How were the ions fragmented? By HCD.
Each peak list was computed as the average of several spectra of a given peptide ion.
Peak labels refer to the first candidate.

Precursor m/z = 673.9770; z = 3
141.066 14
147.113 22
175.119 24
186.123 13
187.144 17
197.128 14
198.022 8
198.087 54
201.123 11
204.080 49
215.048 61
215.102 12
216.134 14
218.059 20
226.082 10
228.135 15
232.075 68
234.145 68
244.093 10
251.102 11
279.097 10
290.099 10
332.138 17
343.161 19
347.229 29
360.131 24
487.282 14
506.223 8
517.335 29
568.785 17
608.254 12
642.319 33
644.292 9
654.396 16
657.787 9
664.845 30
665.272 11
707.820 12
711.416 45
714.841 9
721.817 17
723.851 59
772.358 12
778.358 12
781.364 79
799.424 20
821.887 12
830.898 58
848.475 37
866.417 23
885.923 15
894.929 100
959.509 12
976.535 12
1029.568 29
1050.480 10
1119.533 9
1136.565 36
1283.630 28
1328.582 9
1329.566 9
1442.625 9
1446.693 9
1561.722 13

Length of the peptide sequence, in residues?
The peptide is 18 residues long.

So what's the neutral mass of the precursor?
Taking the proton mass 1.00728 off the m/z and then multiplying by 3 gives 2018.909 Da.

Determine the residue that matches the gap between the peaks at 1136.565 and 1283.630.
Observed 147.065, residue mass 147.068, matched to phenylalanine (F).

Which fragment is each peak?
147.113,y1
201.123,internal-IS
204.080,a2
215.102,internal-VD
216.134,y2-H2O
218.059,internal-C(+57.02)G
228.135,internal-GAV
232.075,b2
234.145,y2
251.102,internal-DY-CO
279.097,internal-DY
332.138,a4
343.161,internal-GAVD
347.229,y3
360.131,b4
517.335,y5
568.785,y10^2
642.319,y11^2
654.396,y6
711.416,y7
714.841,y12-H2O^2
723.851,y12^2
772.358,y13-H2O^2
781.364,y13^2
821.887,y14-H2O^2
830.898,y14^2
848.475,y8
866.417,y15^2
885.923,y16-H2O^2
894.929,y16^2
959.509,y9-NH3
976.535,y9
1119.533,y10-NH3
1136.565,y10
1283.630,y11
1446.693,y12
1561.722,y13

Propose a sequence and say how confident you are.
{"AC(+57.02)GAVDYFC(+57.02)QHGHGLISK": "very strong, 99%"}